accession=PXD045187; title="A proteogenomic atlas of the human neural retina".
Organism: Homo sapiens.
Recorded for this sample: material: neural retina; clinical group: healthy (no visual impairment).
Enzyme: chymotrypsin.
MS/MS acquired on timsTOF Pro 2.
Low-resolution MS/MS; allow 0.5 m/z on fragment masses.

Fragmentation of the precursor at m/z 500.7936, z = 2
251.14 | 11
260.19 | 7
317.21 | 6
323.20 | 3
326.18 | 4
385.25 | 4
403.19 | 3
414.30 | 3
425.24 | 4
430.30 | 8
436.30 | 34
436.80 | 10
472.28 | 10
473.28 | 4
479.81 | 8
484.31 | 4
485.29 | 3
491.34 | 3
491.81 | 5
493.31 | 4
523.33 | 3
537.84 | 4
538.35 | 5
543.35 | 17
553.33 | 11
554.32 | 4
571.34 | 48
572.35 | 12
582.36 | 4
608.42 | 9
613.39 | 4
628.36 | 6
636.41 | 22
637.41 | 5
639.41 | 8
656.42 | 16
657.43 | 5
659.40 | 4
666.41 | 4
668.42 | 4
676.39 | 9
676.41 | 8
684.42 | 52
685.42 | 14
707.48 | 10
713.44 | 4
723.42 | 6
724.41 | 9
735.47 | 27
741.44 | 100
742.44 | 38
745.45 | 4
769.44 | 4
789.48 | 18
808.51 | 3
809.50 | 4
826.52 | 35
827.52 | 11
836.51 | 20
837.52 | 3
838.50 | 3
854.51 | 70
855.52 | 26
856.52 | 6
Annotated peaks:
* 741.44 = b(8)+
* 854.51 = b(9)+
* 684.42 = b(7)+
* 571.34 = b(6)+
* 742.44 = b(8)+ 13C
* 836.51 = b(9)-H2O+
* 543.35 = a(6)+
* 656.42 = a(7)+
* 685.42 = b(7)+ 13C
* 572.35 = b(6)+ 13C
* 553.33 = b(6)-H2O+
* 472.28 = b(5)+
* 724.41 = b(8)-NH3+
* 430.30 = y(4)+
* 260.19 = y(2)+
* 723.42 = b(8)-H2O+
* 317.21 = y(3)+
* 713.44 = a(8)+
* 666.41 = b(7)-H2O+
* 385.25 = b(4)+
* 473.28 = b(5)+ 13C
Match: KAGQSVIGLQ, 0.98
Modifications: none | Molecular formula: C43H77N13O14 | Calculated mass: 999.5713 Da | Error: +1.4 ppm | Matched intensity: 56% | Bond coverage: 6 of 9 | Protein match: Calponin-3 (CNN3, Q15417) | Protein positions: 158-167 | Termini: one end was not made by the enzyme